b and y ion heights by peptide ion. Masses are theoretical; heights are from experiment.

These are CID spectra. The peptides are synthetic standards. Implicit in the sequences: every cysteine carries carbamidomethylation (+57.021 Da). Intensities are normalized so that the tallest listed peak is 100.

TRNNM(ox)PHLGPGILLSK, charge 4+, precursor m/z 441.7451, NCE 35
147.113, 2 y1
174.118, 1 y3(2+)
230.660, 18 y4(2+)
234.145, 6 y2
243.625, 1 b4(2+)
258.156, 1 b2
287.202, 3 y5(2+)
317.142, 3 b5(2+)
327.496, 1 b8(3+)
345.550, 1 y10(3+)
346.503, 1 b9(3+)
347.229, 32 y3
364.239, 1 y7(2+)
365.669, 1 b6(2+)
372.199, 1 b3
377.901, 2 y11(3+)
378.854, 1 b10(3+)
392.750, 2 y8(2+)
397.861, 4 b11(3+)
435.556, 7 b12(3+)
449.292, 1 y9(2+)
460.313, 28 y4
473.250, 10 b13(3+)
486.242, 1 b4
490.740, 1 b8(2+)
502.941, 2 y14(3+)
519.251, 5 b9(2+)
566.348, 5 y11(2+)
567.777, 2 b10(2+)
573.397, 1 y5
596.288, 66 b11(2+)
630.419, 1 y6
633.277, 1 b5
652.830, 100 b12(2+)
709.372, 10 b13(2+)
727.471, 1 y7
730.330, 1 b6
765.914, 1 b14(2+)
784.493, 1 y8
809.430, 1 b15(2+)
867.389, 1 b7
897.577, 1 y9
980.473, 1 b8
1037.495, 1 b9

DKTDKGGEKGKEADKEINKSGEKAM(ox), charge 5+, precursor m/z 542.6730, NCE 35
166.053, 3 y1
173.092, 1 b3(2+)
183.096, 1 y3(2+)
234.785, 1 b7(3+)
237.090, 4 y2
244.129, 11 b2
256.130, 1 y7(3+)
276.128, 1 y5(2+)
277.800, 1 b8(3+)
294.653, 1 b5(2+)
319.644, 12 y6(2+)
320.498, 5 b9(3+)
323.164, 1 b6(2+)
339.505, 1 b10(3+)
345.177, 5 b3
351.674, 2 b7(2+)
365.185, 8 y3
374.854, 4 y10(3+)
382.203, 3 b11(3+)
383.692, 3 y7(2+)
416.196, 3 b8(2+)
417.552, 29 y11(3+)
425.218, 4 b12(3+)
440.713, 5 y8(2+)
448.897, 9 b13(3+)
460.204, 18 b4
479.573, 16 y13(3+)
480.243, 38 b9(2+)
487.239, 28 b14(3+)
494.228, 15 y4
497.255, 22 y9(2+)
529.937, 100 b15(3+)
551.249, 43 y5
561.777, 30 y10(2+)
565.286, 7 y15(3+)
572.801, 21 b11(2+)
572.951, 21 b16(3+)
584.293, 22 y16(3+)
588.299, 23 b5
610.646, 45 b17(3+)
625.824, 35 y11(2+)
626.991, 33 y17(3+)
637.323, 35 b12(2+)
638.281, 80 y6
645.320, 5 b6
648.660, 14 b18(3+)
670.005, 5 y18(3+)
672.841, 16 b13(2+)
683.338, 9 y12(2+)
689.013, 9 y19(3+)
691.359, 20 b19(3+)
702.342, 14 b7
708.020, 36 y20(3+)
718.856, 5 y13(2+)
720.369, 2 b20(3+)
730.355, 20 b14(2+)
739.377, 2 b21(3+)
750.718, 6 y21(3+)
766.376, 4 y7
782.391, 1 b22(3+)
783.377, 9 y14(2+)
794.402, 6 b15(2+)
822.743, 1 y23(3+)
825.089, 1 b23(3+)
831.384, 4 b8
847.425, 1 y15(2+)
848.768, 1 b24(3+)
858.924, 2 b16(2+)
865.441, 1 y24(3+)
875.936, 1 y16(2+)
880.419, 2 y8
915.466, 6 b17(2+)
959.479, 1 b9
972.487, 3 b18(2+)
993.503, 1 y9
1004.504, 1 y18(2+)
1016.501, 1 b10
1033.015, 1 y19(2+)
1036.535, 1 b19(2+)
1061.526, 1 y20(2+)
1122.546, 1 y10
1144.596, 1 b11
1183.087, 1 y22(2+)
1233.611, 1 y23(2+)
1250.641, 1 y11
1344.675, 1 b13
1459.702, 1 b14

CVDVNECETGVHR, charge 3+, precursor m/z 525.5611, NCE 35
156.593, 1 y2(2+)
175.119, 2 y1
206.127, 1 y3(2+)
234.638, 1 y4(2+)
260.106, 5 b2
285.161, 2 y5(2+)
312.178, 4 y2
375.133, 4 b3
411.246, 2 y3
429.698, 4 y7(2+)
468.268, 7 y4
474.202, 2 b4
494.219, 3 y8(2+)
551.241, 15 y9(2+)
569.315, 8 y5
588.245, 1 b5
600.775, 6 y10(2+)
658.288, 100 y11(2+)
698.358, 5 y6
700.782, 3 b12(2+)
707.823, 4 y12(2+)
717.287, 2 b6
858.389, 2 y7
877.318, 1 b7
987.431, 1 y8
1006.360, 1 b8
1101.474, 1 y9
1107.408, 1 b9
1164.430, 1 b10
1263.498, 1 b11

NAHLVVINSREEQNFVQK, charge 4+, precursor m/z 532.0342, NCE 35
162.077, 1 b3(2+)
186.087, 1 b2
261.158, 2 y4(2+)
268.153, 2 b5(2+)
275.171, 3 y2
317.687, 7 b6(2+)
323.146, 3 b3
374.229, 22 b7(2+)
374.240, 22 y3
382.208, 2 y6(2+)
393.204, 4 y9(3+)
411.895, 3 b11(3+)
431.251, 8 b8(2+)
436.230, 5 b4
446.730, 7 y7(2+)
454.909, 8 b12(3+)
460.229, 13 y11(3+)
474.767, 7 b9(2+)
497.595, 8 b13(3+)
497.923, 27 y12(3+)
511.251, 12 y8(2+)
521.308, 28 y4
535.299, 2 b5
535.609, 2 b14(3+)
563.969, 2 y14(3+)
584.632, 11 b15(3+)
589.302, 5 y9(2+)
617.339, 6 b11(2+)
617.655, 6 b16(3+)
632.818, 18 y10(2+)
634.367, 37 b6
635.351, 18 y5
647.350, 6 y16(3+)
660.341, 11 b17(3+)
671.029, 10 y17(3+)
681.860, 24 b12(2+)
689.839, 100 y11(2+)
745.889, 5 b13(2+)
746.381, 35 y12(2+)
747.451, 13 b7
763.410, 2 y6
795.915, 8 y13(2+)
802.911, 12 b14(2+)
845.450, 1 y14(2+)
861.494, 1 b8
876.445, 3 b15(2+)
892.452, 1 y7
948.526, 1 b9
1006.040, 1 y17(2+)
1021.495, 1 y8

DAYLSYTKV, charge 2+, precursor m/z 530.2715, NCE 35
187.071, 9 b2
246.181, 9 y2
299.166, 1 y5(2+)
347.229, 7 y3
350.135, 40 b3
437.239, 21 y7(2+)
463.219, 54 b4
471.732, 100 b8(2+)
472.758, 3 y8(2+)
510.292, 16 y4
550.251, 17 b5
597.324, 50 y5
710.408, 43 y6
713.314, 6 b6
814.362, 27 b7
873.472, 25 y7
942.457, 56 b8

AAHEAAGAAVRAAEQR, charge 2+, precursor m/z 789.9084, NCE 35
280.140, 7 b3
303.178, 46 y2
340.162, 1 b8(2+)
409.183, 14 b4
425.214, 1 b10(2+)
432.220, 2 y3
450.754, 1 y8(2+)
480.220, 14 b5
486.273, 1 y9(2+)
503.257, 5 y4
503.265, 5 b11(2+)
514.783, 2 y10(2+)
538.783, 1 b12(2+)
550.302, 3 y11(2+)
551.257, 13 b6
574.294, 16 y5
574.302, 16 b13(2+)
585.821, 57 y12(2+)
608.279, 9 b7
638.823, 2 b14(2+)
650.342, 7 y13(2+)
679.316, 15 b8
702.853, 3 b15(2+)
718.871, 17 y14(2+)
730.395, 2 y6
750.353, 12 b9
754.390, 6 y15(2+)
829.464, 2 y7
849.421, 7 b10
900.501, 3 y8
971.538, 2 y9
1005.522, 12 b11
1028.560, 5 y10
1076.560, 3 b12
1099.597, 4 y11
1147.597, 7 b13
1170.634, 5 y12
1276.639, 100 b14
1299.676, 2 y13
1404.698, 19 b15
1436.735, 1 y14

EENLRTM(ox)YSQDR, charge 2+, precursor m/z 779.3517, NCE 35
259.092, 1 b2
290.146, 2 y2
373.135, 3 b3
418.204, 3 y3
458.695, 1 y7(2+)
486.219, 3 b4
505.237, 10 y4
527.237, 1 b8(2+)
536.746, 1 y8(2+)
593.288, 9 y9(2+)
642.321, 26 b5
650.309, 61 y10(2+)
668.300, 13 y5
692.296, 3 b11(2+)
714.830, 100 y11(2+)
743.368, 7 b6
815.335, 4 y6
890.404, 8 b7
916.383, 19 y7
1053.467, 7 b8
1072.484, 1 y8
1140.499, 3 b9
1185.568, 1 y9
1268.558, 5 b10
1299.611, 1 y10
1383.584, 66 b11

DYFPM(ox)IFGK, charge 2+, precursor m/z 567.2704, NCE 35
204.134, 2 y2
279.098, 34 b2
306.165, 1 y5(2+)
351.203, 4 y3
354.691, 4 y6(2+)
426.166, 37 b3
428.225, 39 y7(2+)
464.287, 3 y4
509.757, 1 y8(2+)
523.219, 1 b4
611.322, 1 y5
670.254, 1 b5
708.375, 100 y6
783.338, 4 b6
855.443, 58 y7
930.407, 6 b7
987.428, 1 b8
1018.507, 1 y8

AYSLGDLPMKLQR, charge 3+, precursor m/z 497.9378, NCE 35
175.119, 1 y1
235.108, 12 b2
272.682, 1 y4(2+)
303.178, 1 y2
322.140, 3 b3
338.202, 1 y5(2+)
386.729, 3 y6(2+)
416.262, 1 y3
435.224, 2 b4
443.271, 6 y7(2+)
492.245, 21 b5
500.784, 1 y8(2+)
529.295, 21 y9(2+)
544.357, 1 y4
585.837, 8 y10(2+)
607.272, 1 b6
629.353, 100 y11(2+)
659.347, 1 b12(2+)
675.397, 1 y5
710.884, 1 y12(2+)
720.356, 1 b7
772.450, 1 y6
885.534, 1 y7
1057.582, 1 y9
1170.666, 1 y10

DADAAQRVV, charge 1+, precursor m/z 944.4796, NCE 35
302.098, 1 b3
373.135, 2 b4
373.256, 2 y3
444.173, 2 b5
501.314, 1 y4
572.231, 3 b6
572.352, 3 y5
643.389, 100 y6
728.332, 13 b7
758.416, 4 y7
827.401, 9 b8
829.453, 59 y8

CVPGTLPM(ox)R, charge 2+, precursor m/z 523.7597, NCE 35
175.119, 4 y1
260.106, 32 b2
317.173, 1 y5(2+)
322.154, 1 y2
357.159, 1 b3
394.210, 40 y7(2+)
414.181, 1 b4
419.207, 5 y3
515.228, 32 b5
532.291, 2 y4
628.312, 3 b6
633.339, 1 y5
690.360, 2 y6
725.365, 1 b7
787.413, 100 y7
872.400, 2 b8
886.482, 1 y8